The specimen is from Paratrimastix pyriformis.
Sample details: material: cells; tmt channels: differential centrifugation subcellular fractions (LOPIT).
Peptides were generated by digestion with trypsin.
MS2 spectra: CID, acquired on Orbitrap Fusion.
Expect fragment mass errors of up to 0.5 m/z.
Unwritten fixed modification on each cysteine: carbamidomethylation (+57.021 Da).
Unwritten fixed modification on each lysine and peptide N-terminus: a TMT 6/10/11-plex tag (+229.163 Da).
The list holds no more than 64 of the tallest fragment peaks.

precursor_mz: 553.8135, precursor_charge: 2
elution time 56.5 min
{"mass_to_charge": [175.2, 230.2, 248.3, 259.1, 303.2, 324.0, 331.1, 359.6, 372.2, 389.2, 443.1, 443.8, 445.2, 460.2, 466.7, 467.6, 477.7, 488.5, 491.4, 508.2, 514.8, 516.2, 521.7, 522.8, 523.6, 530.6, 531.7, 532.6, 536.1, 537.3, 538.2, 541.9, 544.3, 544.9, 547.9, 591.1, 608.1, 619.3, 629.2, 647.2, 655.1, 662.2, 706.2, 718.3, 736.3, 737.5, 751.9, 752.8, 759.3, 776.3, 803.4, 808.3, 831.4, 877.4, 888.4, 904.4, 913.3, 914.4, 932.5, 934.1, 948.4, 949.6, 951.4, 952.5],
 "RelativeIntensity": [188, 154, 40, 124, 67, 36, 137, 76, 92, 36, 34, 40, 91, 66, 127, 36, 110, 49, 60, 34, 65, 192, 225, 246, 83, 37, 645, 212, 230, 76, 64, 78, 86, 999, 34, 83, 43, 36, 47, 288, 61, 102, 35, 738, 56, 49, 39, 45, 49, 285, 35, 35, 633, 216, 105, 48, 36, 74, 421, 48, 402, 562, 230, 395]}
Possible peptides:
#1 TNAMALTR (0.99)
Molecular formula: C43[13C]4H84N13[15N]O14S
Intensity explained: 48%
Cleavages seen: 7 of 7
Labelled peaks: [(175.2, "y(1)"), (259.1, "y(2)-NH3"), (303.2, "a(1)"), (331.1, "b(1)"), (372.2, "y(3)-NH3"), (389.2, "y(3)"), (443.1, "y(4)-NH3"), (445.2, "b(2)"), (460.2, "y(4)"), (516.2, "b(3)"), (544.9, "precursor-H2O++"), (591.1, "y(5)"), (619.3, "a(4)"), (629.2, "b(4)-H2O"), (647.2, "b(4)"), (662.2, "y(6)"), (718.3, "b(5)"), (759.3, "y(7)-NH3"), (776.3, "y(7)"), (803.4, "a(6)"), (831.4, "b(6)"), (914.4, "b(7)-H2O"), (932.5, "b(7)")]